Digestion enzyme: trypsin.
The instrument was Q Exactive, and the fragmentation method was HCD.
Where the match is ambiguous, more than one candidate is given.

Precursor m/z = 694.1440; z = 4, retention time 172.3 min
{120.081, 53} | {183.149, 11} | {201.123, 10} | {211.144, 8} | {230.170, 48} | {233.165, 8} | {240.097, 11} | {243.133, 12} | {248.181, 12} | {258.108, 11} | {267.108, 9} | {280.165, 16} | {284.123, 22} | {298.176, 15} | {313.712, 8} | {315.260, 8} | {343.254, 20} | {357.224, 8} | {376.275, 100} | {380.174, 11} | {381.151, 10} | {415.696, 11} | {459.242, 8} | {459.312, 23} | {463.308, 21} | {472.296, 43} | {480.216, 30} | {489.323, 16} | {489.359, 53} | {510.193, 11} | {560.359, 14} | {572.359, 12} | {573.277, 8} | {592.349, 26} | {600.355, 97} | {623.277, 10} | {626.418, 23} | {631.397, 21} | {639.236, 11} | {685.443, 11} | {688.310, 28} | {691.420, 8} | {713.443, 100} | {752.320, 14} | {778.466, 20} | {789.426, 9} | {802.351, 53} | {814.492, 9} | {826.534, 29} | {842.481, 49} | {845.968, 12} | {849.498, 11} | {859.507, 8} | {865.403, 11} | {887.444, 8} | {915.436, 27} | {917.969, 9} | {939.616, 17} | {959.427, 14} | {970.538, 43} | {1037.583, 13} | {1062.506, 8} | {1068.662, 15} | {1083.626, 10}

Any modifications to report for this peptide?
Yes, record a TMT 6/10/11-plex tag on the N-terminus and a TMT 6/10/11-plex tag on K19.

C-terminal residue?
It is lysine (K).

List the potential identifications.
[TMT6plex]-IEQLEQLLEENHEIISHIK[TMT6plex] (prob. 99%)

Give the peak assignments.
mz,ion
376.28,y1+
713.44,b4+
600.36,b3+
489.36,y2+
842.48,b5+
230.17,whole tag
472.30,b2+
970.54,b6+
826.53,y5+
626.42,y3+
343.25,b1+
939.62,y6+
1068.66,y7+
243.13,internal LE
572.36,a3+
845.97,y12++
685.44,a4+
258.11,internal EQ
240.10,internal EQ-H2O
510.19,internal EENH
1083.63,b7+
201.12,internal IS
381.15,internal ENH
917.97,b13++
789.43,y11++
267.11,internal HE
814.49,a5+
313.71,y3++
357.22,y4++
315.26,a1+